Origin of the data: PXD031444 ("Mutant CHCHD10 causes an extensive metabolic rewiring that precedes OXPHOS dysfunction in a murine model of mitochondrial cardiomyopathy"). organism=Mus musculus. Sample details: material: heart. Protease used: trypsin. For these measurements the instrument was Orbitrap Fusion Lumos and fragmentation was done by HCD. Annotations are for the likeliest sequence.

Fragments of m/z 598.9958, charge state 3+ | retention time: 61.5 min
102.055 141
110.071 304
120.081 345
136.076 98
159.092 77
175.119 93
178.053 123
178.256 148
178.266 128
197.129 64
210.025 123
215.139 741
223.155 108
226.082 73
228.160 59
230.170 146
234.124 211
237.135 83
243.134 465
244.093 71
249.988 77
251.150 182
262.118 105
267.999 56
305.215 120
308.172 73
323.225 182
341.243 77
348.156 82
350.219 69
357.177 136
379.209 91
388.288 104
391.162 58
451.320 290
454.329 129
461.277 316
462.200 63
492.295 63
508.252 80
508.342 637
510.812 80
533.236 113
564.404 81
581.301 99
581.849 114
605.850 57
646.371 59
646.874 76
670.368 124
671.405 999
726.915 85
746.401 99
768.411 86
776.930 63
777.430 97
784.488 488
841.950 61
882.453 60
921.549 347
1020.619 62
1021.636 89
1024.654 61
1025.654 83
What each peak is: imm. E = 102.055 | imm. H = 110.071 | imm. F = 120.081 | imm. Y = 136.076 | a2 = 215.139 | int HL-CO = 223.155 | int EN-H2O = 226.082 | int NF-CO = 234.124 | int VH = 237.135 | b2 = 243.134 | int EN = 244.093 | int HL = 251.150 | int NF = 262.118 | whole tag = 305.215 | int AVH = 308.172 | int FEA = 348.156 | int VHL = 350.219 | b3 = 357.177 | int AAVH = 379.209 | int ENF = 391.162 | y1 = 451.320 | y5²⁺ = 461.277 | int NFEA = 462.200 | y2 = 508.342 | y6²⁺ = 510.812 | y8²⁺ = 581.849 | y9²⁺ = 646.371 | y9²⁺ 13C = 646.874 | y3 = 671.405 | y11-NH3²⁺ = 768.411 | y11²⁺ = 776.930 | y11²⁺ 13C = 777.430 | y4 = 784.488 | y5 = 921.549 | y6 = 1020.619
Putative IDs:
- LENFEAAVHLYGK(tmtpro), probability 0.99
Calculated mass: 1793.9637 Da
Mass error: +1.1 ppm
Explained intensity: 73%
Bonds covered: 10 of 12
Protein match: Small glutamine-rich tetratricopeptide repeat-containing protein alpha (Sgta, Q8BJU0)
Organism: Mus musculus
Measured neutral mass: 1793.966 Da
Residues whose order the peaks leave open: L1-E2